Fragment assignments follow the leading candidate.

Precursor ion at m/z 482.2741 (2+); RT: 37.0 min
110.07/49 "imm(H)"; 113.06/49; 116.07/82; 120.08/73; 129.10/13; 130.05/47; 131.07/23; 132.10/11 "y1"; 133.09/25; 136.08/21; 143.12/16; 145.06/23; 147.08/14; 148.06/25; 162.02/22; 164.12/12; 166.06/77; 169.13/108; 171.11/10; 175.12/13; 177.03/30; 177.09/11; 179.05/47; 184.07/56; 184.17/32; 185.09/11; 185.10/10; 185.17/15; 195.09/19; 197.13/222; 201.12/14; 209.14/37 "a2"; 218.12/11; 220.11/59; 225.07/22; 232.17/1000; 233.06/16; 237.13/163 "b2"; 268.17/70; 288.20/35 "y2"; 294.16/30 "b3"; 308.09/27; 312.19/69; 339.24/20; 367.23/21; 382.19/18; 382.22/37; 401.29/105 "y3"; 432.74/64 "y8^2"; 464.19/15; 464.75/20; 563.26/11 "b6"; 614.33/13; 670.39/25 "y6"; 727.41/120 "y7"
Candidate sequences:
- VHGPGDIRL	99%
Elemental formula: C42H70N14O12
Monoisotopic mass: 962.5298 Da
Error: +4.0 ppm
Cleavages seen: 6 of 8
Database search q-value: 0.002

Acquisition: Sample source (organism): Mus musculus. Recorded for this sample: material: liver; strain: C57BL/KS; genotype: Lepr db/+; health: lean control; time: age 15 weeks. The peptides were not produced by a protease digestion step. Fragmentation was carried out by HCD.